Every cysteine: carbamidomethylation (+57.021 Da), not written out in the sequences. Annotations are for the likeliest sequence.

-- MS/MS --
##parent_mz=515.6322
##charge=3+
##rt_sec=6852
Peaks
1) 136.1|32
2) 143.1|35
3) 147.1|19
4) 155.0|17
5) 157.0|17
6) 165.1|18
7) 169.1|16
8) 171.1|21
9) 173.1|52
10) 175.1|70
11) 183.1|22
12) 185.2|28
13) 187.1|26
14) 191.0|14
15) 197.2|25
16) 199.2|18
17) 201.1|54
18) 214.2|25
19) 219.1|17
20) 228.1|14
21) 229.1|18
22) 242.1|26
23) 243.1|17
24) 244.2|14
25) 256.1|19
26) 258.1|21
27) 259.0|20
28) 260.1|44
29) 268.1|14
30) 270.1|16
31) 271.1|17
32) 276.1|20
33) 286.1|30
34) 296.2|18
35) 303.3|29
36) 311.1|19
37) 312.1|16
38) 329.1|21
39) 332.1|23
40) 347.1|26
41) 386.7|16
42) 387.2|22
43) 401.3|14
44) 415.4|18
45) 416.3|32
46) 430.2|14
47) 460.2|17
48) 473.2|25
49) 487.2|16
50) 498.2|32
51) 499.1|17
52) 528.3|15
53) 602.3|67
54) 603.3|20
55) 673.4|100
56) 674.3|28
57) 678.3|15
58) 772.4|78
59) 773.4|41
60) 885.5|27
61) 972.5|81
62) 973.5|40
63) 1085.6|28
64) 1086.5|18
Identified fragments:
m/z 175.1: y1 +R
m/z 303.3: y2 +K
m/z 416.3: y3 +L
m/z 602.3: y5 +GE
m/z 673.4: y6 +A
m/z 772.4: y7 +V
m/z 386.7: y7^2+
m/z 885.5: y8 +I
m/z 296.2: y8^3+
m/z 972.5: y9 +S
m/z 1085.6: y10 +L
m/z 201.1: b2 +LS
m/z 332.1: b3 +M
m/z 460.2: b4 +Q
m/z 157.0: y1-H2O
m/z 528.3: y4-NH3
m/z 183.1: b2-H2O
m/z 173.1: a2
m/z 603.3: y5 isotope
m/z 674.3: y6 isotope
m/z 973.5: y9 isotope
m/z 1086.5: y10 isotope
Best match: LSMQLSIVAGELKR
Match confidence: 0.99
Mods: none; Formula: C67H121N19O20S; Calculated mass: 1543.8756 Da; Explained intensity: 49%; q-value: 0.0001; Species: Escherichia coli; Observed mass: 1543.875 Da

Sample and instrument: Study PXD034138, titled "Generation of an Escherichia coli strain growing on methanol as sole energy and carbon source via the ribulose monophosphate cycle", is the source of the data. organism=Escherichia coli. Cell pellets were lysed in 8 M urea by sonication, then reduced (TCEP), alkylated (iodoacetamide) and digested with trypsin. Peptides were desalted on C18 and analysed by nanoLC (M-Class, C18) on an Orbitrap Fusion Lumos. Recorded for this sample: material: cells. The peptides result from digestion with trypsin. Note that the instrument was Orbitrap Fusion Lumos. Fragment masses are of low resolution, good to about 0.5 m/z.